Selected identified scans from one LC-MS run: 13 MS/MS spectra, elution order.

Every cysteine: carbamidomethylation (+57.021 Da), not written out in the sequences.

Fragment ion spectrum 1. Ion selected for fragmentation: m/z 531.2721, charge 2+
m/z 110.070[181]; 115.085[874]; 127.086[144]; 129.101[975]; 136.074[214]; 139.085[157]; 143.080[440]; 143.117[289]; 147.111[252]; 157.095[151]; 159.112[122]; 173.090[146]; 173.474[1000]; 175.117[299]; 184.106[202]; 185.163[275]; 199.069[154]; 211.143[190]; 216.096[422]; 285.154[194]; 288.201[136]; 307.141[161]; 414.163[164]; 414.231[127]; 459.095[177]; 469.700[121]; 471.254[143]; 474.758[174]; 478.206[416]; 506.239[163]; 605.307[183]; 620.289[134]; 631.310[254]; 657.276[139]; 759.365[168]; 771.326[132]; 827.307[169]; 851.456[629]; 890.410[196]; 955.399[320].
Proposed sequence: TNLQVAQCK (very likely, 90%)
Modifications: only the fixed ones; Explained intensity: 21%; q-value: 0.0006; Measured neutral mass: 1060.530 Da; Residues the ladder does not order: T1-N2, L3-Q4, A6-Q7
Annotation: 147.111: y1, 307.141: y2, 506.239: y4, 605.307: y5, 216.096: b2, 129.101: y1-18, 199.069: b2-17

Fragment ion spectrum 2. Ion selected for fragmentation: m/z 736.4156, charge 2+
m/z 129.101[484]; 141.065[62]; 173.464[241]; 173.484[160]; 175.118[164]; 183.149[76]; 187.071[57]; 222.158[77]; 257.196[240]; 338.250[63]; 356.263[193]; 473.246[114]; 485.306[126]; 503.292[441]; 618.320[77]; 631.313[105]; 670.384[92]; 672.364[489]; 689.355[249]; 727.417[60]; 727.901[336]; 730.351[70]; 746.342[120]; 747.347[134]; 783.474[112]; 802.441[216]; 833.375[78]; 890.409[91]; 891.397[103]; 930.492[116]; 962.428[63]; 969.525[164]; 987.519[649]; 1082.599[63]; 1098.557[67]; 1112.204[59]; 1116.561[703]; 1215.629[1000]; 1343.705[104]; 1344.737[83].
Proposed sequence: KKVEGQLADLQSR (near certain, 99%)
Modifications: none; Explained intensity: 73%; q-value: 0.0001; Protein: Myosin-11-like isoform X1 (ROHU_015601, A0A498NNZ3); Measured neutral mass: 1470.817 Da; Residues the ladder does not order: Q11-S12
Annotation: 175.118: y1, 503.292: y4, 618.320: y5, 689.355: y6, 802.441: y7, 930.492: y8, 987.519: y9, 1116.561: y10, 1215.629: y11, 1343.705: y12, 672.364: y12^2+, 257.196: b2, 356.263: b3, 485.306: b4, 670.384: b6, 783.474: b7, 969.525: b9, 1082.599: b10, 1098.557: y10-18, 338.250: b3-18, 727.417: prec-18^2+, 727.901: prec-17^2+, 187.071: EG internal

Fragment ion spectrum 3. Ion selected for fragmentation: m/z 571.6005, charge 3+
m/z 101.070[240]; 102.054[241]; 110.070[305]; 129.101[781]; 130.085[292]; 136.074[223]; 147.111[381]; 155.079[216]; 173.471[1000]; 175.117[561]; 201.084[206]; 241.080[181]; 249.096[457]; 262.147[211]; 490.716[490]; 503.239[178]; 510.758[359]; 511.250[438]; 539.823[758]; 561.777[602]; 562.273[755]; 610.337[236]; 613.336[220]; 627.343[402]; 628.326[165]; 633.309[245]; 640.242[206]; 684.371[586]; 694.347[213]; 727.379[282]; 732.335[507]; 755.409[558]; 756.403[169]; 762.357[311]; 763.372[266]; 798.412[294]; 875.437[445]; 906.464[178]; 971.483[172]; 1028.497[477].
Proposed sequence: QAEEAEEQANTHLSR (very likely, 90%)
Modifications: none; Explained intensity: 16%; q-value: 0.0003; Measured neutral mass: 1711.780 Da; Residues the ladder does not order: Q1-Q8, T11-L13
Annotation: 175.117: y1, 262.147: y2, 613.336: y5, 727.379: y6, 798.412: y7, 101.070: a1, 102.054: immonium E, 110.070: immonium H
Apparently also in the isolation window: IGSEAGPQQVR/2 at m/z 571.30, with 684.371: y6, 755.409: y7, 971.483: y9, 1028.497: y10

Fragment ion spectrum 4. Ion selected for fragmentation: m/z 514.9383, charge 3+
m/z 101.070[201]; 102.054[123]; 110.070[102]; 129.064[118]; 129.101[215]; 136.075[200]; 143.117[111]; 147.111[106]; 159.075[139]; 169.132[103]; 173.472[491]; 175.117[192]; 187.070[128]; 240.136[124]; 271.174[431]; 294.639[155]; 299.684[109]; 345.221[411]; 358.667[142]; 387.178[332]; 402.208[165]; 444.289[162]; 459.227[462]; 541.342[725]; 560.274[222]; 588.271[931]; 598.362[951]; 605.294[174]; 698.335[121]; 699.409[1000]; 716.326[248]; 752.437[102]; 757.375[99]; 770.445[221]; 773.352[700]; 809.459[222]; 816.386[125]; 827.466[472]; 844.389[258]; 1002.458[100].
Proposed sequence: RGSTGEQGATGPVGLR (near certain, 99%)
Modifications: none; Explained intensity: 84%; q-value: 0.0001; Measured neutral mass: 1541.793 Da; Residues the ladder does not order: R1-T4, G14-L15
Annotation: 175.117: y1, 345.221: y3, 444.289: y4, 541.342: y5, 271.174: y5^2+, 598.362: y6, 299.684: y6^2+, 699.409: y7, 770.445: y8, 827.466: y9, 402.208: b4, 459.227: b5, 588.271: b6, 294.639: b6^2+, 716.326: b7, 358.667: b7^2+, 773.352: b8, 387.178: b8^2+, 844.389: b9, 1002.458: b11, 752.437: y8-18, 809.459: y9-18, 560.274: a6, 816.386: a9, 129.064: GA internal, 159.075: TG internal, 187.070: GE internal, 101.070: immonium Q, 102.054: immonium E

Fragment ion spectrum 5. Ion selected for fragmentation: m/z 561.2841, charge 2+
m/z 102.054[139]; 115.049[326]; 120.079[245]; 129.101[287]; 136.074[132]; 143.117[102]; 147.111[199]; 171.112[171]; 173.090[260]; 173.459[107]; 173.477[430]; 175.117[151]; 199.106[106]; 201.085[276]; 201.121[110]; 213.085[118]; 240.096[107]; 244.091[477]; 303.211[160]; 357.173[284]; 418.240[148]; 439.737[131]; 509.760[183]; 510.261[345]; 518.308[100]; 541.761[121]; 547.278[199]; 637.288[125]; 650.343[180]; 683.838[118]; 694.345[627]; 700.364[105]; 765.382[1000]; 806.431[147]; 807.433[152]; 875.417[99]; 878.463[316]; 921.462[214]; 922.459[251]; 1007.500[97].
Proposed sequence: NEIAVFWDK (near certain, 98%)
Modifications: none; Explained intensity: 46%; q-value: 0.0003; Measured neutral mass: 1120.554 Da; Residues the ladder does not order: V5-D8
Annotation: 147.111: y1, 694.345: y5, 765.382: y6, 878.463: y7, 439.737: y7^2+, 1007.500: y8, 244.091: b2, 357.173: b3, 129.101: y1-18, 143.117: AV-28 internal, 171.112: AV internal, 102.054: immonium E, 120.079: immonium F

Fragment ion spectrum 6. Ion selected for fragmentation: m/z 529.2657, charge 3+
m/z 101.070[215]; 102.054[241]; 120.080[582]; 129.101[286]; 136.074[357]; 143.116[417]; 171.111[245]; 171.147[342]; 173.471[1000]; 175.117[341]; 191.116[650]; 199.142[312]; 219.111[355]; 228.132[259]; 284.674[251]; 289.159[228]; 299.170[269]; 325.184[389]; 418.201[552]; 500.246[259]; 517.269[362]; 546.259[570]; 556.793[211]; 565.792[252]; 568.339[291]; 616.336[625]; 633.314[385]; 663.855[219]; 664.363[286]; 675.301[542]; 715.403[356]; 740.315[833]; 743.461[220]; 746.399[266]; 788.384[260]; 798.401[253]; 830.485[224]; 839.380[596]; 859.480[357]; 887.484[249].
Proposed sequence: VAQLEEQLEQENR (near certain, 99%)
Modifications: none; Explained intensity: 28%; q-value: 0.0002; Protein: Myosin-11-like isoform X1 (ROHU_015601, A0A498NNZ3); Measured neutral mass: 1584.775 Da; Residues the ladder does not order: V1-A2, L4-Q7
Annotation: 175.117: y1, 289.159: y2, 418.201: y3, 546.259: y4, 675.301: y5, 788.384: y6, 171.111: b2, 299.170: b3, 798.401: b7, 143.116: a2, 101.070: immonium Q, 102.054: immonium E

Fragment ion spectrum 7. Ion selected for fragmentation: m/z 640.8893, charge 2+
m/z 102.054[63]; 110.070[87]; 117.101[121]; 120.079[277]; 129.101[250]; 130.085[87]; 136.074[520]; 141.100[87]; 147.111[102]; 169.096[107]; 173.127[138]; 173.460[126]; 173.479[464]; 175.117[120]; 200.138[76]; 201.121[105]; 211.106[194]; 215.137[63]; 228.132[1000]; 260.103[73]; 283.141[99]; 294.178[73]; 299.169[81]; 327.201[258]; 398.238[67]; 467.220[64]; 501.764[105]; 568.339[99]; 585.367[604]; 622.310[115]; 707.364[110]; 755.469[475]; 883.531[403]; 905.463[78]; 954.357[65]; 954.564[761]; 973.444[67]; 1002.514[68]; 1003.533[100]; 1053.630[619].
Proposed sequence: VQVAQGIPVTLR (near certain, 99%)
Modifications: none; Explained intensity: 60%; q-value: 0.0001; Measured neutral mass: 1279.764 Da; Residues the ladder does not order: V1-Q2, G6-I7, P8-L11
Annotation: 175.117: y1, 585.367: y5, 755.469: y7, 883.531: y8, 954.564: y9, 1053.630: y10, 228.132: b2, 327.201: b3, 398.238: b4, 568.339: y5-17, 211.106: b2-17, 200.138: a2, 173.127: VT-28 internal, 201.121: VT internal, 215.137: TL internal, 299.169: QVA internal

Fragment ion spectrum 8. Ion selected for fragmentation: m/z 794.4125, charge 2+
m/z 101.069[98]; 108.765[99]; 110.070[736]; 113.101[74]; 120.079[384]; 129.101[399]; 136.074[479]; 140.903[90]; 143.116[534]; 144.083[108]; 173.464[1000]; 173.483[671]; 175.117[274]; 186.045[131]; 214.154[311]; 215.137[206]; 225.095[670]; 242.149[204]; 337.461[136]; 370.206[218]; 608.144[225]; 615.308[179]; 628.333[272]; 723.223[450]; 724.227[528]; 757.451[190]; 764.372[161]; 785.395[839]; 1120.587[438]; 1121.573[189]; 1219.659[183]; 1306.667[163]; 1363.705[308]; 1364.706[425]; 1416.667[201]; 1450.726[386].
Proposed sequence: HSGSVTFDEIVGIAR (very likely, 90%)
Modifications: none; Explained intensity: 42%; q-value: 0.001; Measured neutral mass: 1586.810 Da; Residues the ladder does not order: G3-S4, T6-D8, E9-A14
Annotation: 175.117: y1, 757.451: y7, 1120.587: y10, 1219.659: y11, 1363.705: y13, 1450.726: y14, 225.095: b2, 785.395: prec-18^2+, 242.149: GIA internal, 110.070: immonium H, 120.079: immonium F, 1364.706: y13 isotope

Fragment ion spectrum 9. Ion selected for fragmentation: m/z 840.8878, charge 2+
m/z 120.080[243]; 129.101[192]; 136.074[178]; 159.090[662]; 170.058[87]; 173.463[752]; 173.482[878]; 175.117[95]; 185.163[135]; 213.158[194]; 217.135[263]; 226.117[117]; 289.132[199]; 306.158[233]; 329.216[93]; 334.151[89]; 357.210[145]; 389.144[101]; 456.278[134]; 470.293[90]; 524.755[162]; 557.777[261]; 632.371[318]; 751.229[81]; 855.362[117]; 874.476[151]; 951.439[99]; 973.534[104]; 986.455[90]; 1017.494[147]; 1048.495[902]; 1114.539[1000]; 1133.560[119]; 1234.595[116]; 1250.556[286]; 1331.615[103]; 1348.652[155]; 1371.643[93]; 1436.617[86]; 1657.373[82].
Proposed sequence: MLWSDPGIQEAYDR (very likely, 90%)
Modifications: none; Explained intensity: 30%; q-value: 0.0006; Measured neutral mass: 1679.761 Da; Residues the ladder does not order: M1-L2, S4-D5, G7-D13
Annotation: 175.117: y1, 951.439: y8, 1048.495: y9, 524.755: y9^2+, 1250.556: y11, 1436.617: y12, 217.135: a2, 389.144: WSD internal, 136.074: immonium Y, 159.090: immonium W

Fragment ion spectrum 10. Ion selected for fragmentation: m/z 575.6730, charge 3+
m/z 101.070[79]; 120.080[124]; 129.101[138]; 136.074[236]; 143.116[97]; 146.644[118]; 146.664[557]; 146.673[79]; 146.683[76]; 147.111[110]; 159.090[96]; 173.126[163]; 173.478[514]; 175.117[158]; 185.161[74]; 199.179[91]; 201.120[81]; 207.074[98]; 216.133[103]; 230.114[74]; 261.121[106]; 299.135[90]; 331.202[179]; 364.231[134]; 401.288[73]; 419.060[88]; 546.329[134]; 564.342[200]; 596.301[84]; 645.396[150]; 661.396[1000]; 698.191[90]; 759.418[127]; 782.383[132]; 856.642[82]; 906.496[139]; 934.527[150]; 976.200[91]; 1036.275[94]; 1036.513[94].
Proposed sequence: IHLLSVQSSVPYILR (very likely, 90%)
Modifications: none; Explained intensity: 38%; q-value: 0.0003; Protein: Fibrinogen gamma chain-like protein (ROHU_029658, A0A498LEH5); Measured neutral mass: 1723.997 Da; Residues the ladder does not order: I1-L3, L4-S5, V6-Q7, S8-V10, P11-L14
Annotation: 175.117: y1, 661.396: y5, 331.202: y5^2+, 934.527: y8, 364.231: b3, 564.342: b5, 546.329: b5-18, 645.396: b6-18, 101.070: immonium Q, 136.074: immonium Y

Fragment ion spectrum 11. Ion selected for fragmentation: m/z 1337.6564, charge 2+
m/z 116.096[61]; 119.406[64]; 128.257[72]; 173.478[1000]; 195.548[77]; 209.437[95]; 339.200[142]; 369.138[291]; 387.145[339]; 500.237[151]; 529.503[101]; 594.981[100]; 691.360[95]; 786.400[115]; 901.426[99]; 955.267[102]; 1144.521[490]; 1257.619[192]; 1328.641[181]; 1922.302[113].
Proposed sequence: EEQLPYPIQTFAIGADDSPDVAAAR (very likely, 90%)
Modifications: none; Explained intensity: 52%; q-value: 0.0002; Measured neutral mass: 2673.298 Da; Residues the ladder does not order: E1-Q3, P5-F11, G14-D16, S18-R25
Annotation: 786.400: y8, 901.426: y9, 1144.521: y12, 1257.619: y13, 1328.641: y14, 387.145: b3, 500.237: b4, 369.138: b3-18, 339.200: QLP internal

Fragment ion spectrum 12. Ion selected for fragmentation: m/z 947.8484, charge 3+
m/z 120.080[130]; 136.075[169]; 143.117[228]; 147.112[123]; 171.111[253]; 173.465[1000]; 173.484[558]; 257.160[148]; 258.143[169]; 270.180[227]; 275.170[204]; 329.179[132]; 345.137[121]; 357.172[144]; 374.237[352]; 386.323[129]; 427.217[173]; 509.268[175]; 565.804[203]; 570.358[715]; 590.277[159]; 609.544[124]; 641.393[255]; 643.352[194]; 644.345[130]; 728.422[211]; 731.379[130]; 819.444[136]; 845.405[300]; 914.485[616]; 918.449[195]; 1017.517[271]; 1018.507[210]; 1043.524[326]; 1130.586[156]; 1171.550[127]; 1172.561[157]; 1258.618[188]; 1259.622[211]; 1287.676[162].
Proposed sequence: GLVPTVEYTINVIALSQEGESAPVVQK (very likely, 90%)
Modifications: none; Explained intensity: 53%; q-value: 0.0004; Protein: Fibronectin (ROHU_018088, A0A498NCX8); Measured neutral mass: 2840.523 Da; Residues the ladder does not order: G1-L2, P4-L15, S16-Q17, G19-E20, P23-V24
Annotation: 147.112: y1, 275.170: y2, 374.237: y3, 570.358: y5, 641.393: y6, 728.422: y7, 914.485: y9, 1043.524: y10, 1258.618: y12, 171.111: b2, 270.180: b3, 257.160: y2-18, 258.143: y2-17, 819.444: y16-17^2+, 143.117: a2, 329.179: TIN internal, 345.137: SQE internal, 427.217: PTVE internal, 590.277: PTVEY internal, 136.075: immonium Y, 1259.622: y12 isotope

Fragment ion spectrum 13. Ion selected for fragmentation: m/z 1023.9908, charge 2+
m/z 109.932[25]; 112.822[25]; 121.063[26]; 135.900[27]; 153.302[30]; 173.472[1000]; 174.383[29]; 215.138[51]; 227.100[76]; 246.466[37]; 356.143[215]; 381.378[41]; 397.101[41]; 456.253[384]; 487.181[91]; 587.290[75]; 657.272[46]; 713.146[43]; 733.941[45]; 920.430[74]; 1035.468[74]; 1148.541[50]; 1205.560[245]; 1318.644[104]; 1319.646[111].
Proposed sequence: ELPEEMLGLDFWMPPSR (very likely, 90%)
Modifications: none; Explained intensity: 50%; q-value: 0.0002; Protein: Carboxypeptidase A1 (ROHU_007428, A0A498NWE3); Measured neutral mass: 2045.967 Da; Residues the ladder does not order: E1-M6, F11-W12, P14-R17
Annotation: 456.253: y4, 587.290: y5, 920.430: y7, 1035.468: y8, 1148.541: y9, 1205.560: y10, 1318.644: y11, 215.138: a2, 356.143: PEE internal, 487.181: PEEM internal, 1319.646: y11 isotope

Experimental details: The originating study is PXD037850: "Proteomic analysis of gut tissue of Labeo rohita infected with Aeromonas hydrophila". The sample material stems from Labeo rohita. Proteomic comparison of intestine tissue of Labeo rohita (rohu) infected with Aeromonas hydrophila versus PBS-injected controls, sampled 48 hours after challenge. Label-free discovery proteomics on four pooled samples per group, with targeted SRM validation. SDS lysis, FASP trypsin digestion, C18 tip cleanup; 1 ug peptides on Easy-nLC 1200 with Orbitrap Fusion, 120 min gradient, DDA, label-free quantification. Conditions of this sample: material: intestine tissue; treatment: vehicle (PBS injection); time: 48 hours post infection. The protein sample was treated with trypsin for digestion. Spectra were recorded on Orbitrap Fusion using HCD fragmentation.